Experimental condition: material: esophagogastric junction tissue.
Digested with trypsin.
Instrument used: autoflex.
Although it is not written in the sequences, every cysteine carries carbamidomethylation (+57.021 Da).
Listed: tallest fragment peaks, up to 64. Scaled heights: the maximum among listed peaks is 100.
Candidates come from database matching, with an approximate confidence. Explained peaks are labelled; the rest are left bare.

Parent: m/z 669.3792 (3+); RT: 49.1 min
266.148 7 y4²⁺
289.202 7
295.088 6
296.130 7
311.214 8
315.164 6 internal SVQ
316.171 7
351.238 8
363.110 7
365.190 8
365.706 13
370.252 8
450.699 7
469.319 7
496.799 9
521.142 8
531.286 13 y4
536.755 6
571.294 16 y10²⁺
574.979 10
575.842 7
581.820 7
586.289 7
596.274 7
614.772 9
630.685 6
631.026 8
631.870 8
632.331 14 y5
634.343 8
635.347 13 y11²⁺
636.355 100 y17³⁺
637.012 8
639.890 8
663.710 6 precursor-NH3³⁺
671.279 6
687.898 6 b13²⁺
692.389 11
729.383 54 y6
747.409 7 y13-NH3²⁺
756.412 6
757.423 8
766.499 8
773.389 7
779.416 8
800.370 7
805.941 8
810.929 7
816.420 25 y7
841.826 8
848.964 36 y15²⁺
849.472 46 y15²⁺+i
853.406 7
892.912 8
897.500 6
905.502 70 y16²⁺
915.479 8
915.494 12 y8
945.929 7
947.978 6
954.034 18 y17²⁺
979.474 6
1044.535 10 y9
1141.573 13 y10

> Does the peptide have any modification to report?
No reportable modification.

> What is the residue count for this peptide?
The peptide is 18 residues long.

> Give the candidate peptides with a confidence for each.
1. VPLSVQLKPEVSPTQDIR | secure